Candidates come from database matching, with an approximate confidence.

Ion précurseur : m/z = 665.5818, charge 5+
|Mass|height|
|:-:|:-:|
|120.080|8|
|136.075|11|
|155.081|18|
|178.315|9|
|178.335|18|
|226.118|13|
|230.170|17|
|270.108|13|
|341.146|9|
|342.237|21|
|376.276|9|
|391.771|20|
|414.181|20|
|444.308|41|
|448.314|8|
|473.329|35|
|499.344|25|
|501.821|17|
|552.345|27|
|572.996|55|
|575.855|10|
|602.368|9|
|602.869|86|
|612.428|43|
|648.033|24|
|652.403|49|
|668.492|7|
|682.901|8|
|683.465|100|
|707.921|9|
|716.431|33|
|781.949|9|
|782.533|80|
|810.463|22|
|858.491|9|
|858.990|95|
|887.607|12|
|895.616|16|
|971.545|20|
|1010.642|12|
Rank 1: [TMT6plex]-GVLIAVLDTGVDPGAPGMQVTTDGK[TMT6plex]PK[TMT6plex] - 99%
Modifications: a TMT 6/10/11-plex tag on the N-terminus, a TMT 6/10/11-plex tag on K25 and a TMT 6/10/11-plex tag on K27
Elemental formula: C139[13C]12H254N33[15N]3O44S
Theoretical neutral mass: 3322.8779 Da
Share of listed intensity explained: 87%
Cleavages seen: 18 of 26
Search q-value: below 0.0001
Taxon: Homo sapiens
Measured neutral mass: 3322.873 Da
Fragment assignments: 155.081 is internal-PG, 226.118 is internal-PGA, 230.170 is cleaved tag, 270.108 is internal-DPG, 341.146 is internal-DPGA, 376.276 is y1, 414.181 is internal-PGMQ, 444.308 is y4 2+, 473.329 is y2, 499.344 is b3, 501.821 is y5 2+, 552.345 is y6 2+, 572.996 is y12 3+, 602.869 is y7 2+, 612.428 is b4, 648.033 is y15 3+, 652.403 is y8 2+, 683.465 is b5, 707.921 is y9-NH3 2+, 716.431 is y9 2+, 781.949 is y10 2+, 782.533 is b6, 810.463 is y11 2+, 858.990 is y12 2+, 887.607 is y4, 895.616 is b7, 971.545 is y15 2+, 1010.642 is b8

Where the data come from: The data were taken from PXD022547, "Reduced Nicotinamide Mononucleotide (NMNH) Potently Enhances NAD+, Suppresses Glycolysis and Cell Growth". The origin of the sample is Homo sapiens. Experimental condition: material: cultured cells. enzyme=trypsin. Fragmentation: HCD; instrument: Orbitrap Fusion Lumos.